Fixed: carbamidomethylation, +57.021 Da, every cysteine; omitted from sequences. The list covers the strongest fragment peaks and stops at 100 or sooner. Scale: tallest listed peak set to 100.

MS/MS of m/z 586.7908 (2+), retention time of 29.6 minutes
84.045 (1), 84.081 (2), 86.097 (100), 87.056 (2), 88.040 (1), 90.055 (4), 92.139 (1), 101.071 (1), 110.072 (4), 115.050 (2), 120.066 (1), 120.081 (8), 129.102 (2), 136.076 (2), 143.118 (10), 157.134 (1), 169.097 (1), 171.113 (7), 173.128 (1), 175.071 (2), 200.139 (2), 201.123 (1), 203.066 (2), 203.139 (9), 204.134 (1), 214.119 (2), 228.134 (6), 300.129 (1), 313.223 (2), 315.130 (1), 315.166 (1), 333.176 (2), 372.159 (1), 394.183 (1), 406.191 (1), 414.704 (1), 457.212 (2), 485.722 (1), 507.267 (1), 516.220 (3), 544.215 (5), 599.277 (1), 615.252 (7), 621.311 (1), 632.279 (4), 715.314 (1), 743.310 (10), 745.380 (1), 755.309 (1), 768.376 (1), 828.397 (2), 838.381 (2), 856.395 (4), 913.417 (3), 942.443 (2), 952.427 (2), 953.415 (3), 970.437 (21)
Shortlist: {"DSFGHAQLGGLA": "high, 99%"}
Modifications: none
From protein: Pyrophosphate--fructose 6-phosphate 1-phosphotransferase (pfp, A3DCA6)
Specificity: one end was not made by the enzyme
Ion assignments: y1 at 90.055; y2 at 203.139; b2 at 203.066; b5 at 544.215; b6 at 615.252; b7 at 743.310; b7²⁺ at 372.159; b8 at 856.395; b9 at 913.417; b9²⁺ at 457.212; b10 at 970.437; b10²⁺ at 485.722; b8-H2O at 838.381; b10-H2O at 952.427; b10-NH3 at 953.415; a1 at 88.040; a2 at 175.071; a5 at 516.220; a7 at 715.314; a8 at 828.397; a10 at 942.443; internal-GG-CO at 87.056; internal-GG at 115.050; internal-LG-CO at 143.118; internal-LG at 171.113; internal-LGG at 228.134; internal-GHAQ at 394.183; imm(Q-NH3) at 84.045; imm(L/I) at 86.097; imm(Q) at 101.071; imm(H) at 110.072; imm(F) at 120.081

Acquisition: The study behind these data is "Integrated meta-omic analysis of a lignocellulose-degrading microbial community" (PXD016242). Sample details: organism: SEM1b microbial consortium (Ruminiclostridium thermocellum, Coprothermobacter proteolyticus, Methanothermobacter thermautotrophicus and others); material: cells from culture; medium: spruce cellulose medium; time: 38 h. The protease here was trypsin. Mass spectrometer Q Exactive, fragmentation HCD.